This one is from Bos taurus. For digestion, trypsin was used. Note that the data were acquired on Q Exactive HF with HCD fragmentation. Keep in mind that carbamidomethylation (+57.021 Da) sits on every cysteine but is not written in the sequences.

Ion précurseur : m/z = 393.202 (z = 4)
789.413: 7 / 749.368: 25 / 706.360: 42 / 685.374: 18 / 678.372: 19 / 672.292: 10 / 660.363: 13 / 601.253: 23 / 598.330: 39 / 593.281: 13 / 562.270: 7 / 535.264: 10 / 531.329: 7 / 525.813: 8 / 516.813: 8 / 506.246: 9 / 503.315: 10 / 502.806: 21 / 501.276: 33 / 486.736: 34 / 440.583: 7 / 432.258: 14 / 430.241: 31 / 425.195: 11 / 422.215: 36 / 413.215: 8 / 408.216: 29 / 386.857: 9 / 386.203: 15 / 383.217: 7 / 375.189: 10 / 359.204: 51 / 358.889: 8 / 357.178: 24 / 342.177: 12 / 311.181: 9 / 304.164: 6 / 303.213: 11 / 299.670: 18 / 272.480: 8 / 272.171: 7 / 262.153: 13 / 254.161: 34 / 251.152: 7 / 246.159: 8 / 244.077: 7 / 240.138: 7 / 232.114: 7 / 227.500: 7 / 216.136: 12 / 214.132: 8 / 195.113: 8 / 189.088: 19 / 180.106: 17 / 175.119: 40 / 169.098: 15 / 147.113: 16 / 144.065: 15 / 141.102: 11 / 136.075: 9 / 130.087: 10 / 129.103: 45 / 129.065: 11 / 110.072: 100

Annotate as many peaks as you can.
{"110.07": "H immonium", "141.10": "internal PA-CO", "169.10": "internal PA", "175.12": "y1", "180.11": "y3++", "251.15": "internal LH", "254.16": "b2", "262.15": "y2", "299.67": "y6++", "342.18": "y3-NH3", "357.18": "b9+++", "359.20": "y3", "413.22": "y4-NH3", "422.22": "b7++", "430.24": "y4", "486.74": "b8++", "501.28": "y5", "506.25": "b4", "535.26": "b9++", "562.27": "b10-NH3++", "593.28": "b5", "598.33": "y6", "678.37": "a6", "706.36": "b6"}

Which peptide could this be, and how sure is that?
  RPHDSLHEPAAPSR (confidence 0.99)

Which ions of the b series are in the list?
b2, b4, b5, b6, b7, b8 and b9.

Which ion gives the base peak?
The signal at m/z 110.072 is annotated H immonium: the immonium ion of histidine.